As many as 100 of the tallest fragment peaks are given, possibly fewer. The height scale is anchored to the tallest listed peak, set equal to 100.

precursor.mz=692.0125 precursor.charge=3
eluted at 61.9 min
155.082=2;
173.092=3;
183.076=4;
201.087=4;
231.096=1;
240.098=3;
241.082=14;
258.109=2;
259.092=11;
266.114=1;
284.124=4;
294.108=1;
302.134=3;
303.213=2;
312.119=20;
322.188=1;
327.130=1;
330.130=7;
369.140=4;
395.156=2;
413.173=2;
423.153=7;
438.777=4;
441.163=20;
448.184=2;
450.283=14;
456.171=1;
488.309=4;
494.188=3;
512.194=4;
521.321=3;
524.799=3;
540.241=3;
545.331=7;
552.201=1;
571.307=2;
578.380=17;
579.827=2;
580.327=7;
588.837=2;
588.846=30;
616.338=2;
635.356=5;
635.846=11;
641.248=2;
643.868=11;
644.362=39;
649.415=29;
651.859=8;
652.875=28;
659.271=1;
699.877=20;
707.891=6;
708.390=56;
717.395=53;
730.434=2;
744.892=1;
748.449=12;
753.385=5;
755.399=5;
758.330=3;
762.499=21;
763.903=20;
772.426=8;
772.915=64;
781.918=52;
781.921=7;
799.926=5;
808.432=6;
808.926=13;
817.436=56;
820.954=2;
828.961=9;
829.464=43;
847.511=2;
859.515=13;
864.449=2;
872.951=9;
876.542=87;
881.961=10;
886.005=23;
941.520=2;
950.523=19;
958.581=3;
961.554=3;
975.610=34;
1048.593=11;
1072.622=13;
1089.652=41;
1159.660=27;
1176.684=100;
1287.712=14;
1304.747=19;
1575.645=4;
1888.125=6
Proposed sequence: [-17.0265]-QAEEAEEQSNVNLAKFRK
Assignment confidence: very strong, 99%
Mods: cyclisation to pyroglutamate on the N-terminus | Calculated mass: 2073.0127 Da | Precursor error: +1.4 ppm | Intensity explained: 78% | Backbone bonds with an ion: 15 of 17 | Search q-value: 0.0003 | Observed mass: 2073.016 Da | Order not fixed by the main ion series: Q1-A2, R17-K18
Matched peaks: y2 (303.213); y3 (450.283); y4 (578.380); y5 (649.415); y6 (762.499); y7 (876.542); y7++ (438.777); y8 (975.610); y8++ (488.309); y9 (1089.652); y9++ (545.331); y10 (1176.684); y10++ (588.846); y11 (1304.747); y11++ (652.875); y12++ (717.395); y13++ (781.918); y14++ (817.436); y15++ (881.961); b2 (183.076); b3 (312.119); b4 (441.163); b5 (512.194); b6 (641.248); y7-NH3 (859.515); y8-NH3 (958.581); y9-NH3 (1072.622); y10-NH3 (1159.660); y10-NH3++ (580.327); y11-NH3 (1287.712); y11-H2O++ (643.868); y11-NH3++ (644.362); y12-H2O++ (708.390); y13-H2O++ (772.915); y14-H2O++ (808.432); y14-NH3++ (808.926); y15-H2O++ (872.951); b3-H2O (294.108); b4-H2O (423.153); b5-H2O (494.188); a2 (155.082); a3 (284.124); int. AE-CO (173.092); int. AE (201.087); int. EE-CO (231.096); int. EQ-H2O (240.098); int. EE-H2O (241.082); int. EQ (258.109); int. EE (259.092); int. AEE (330.130)

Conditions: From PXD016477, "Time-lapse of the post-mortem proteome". Sample source (organism): Mus musculus. Digested with trypsin. Note that the instrument was Q Exactive.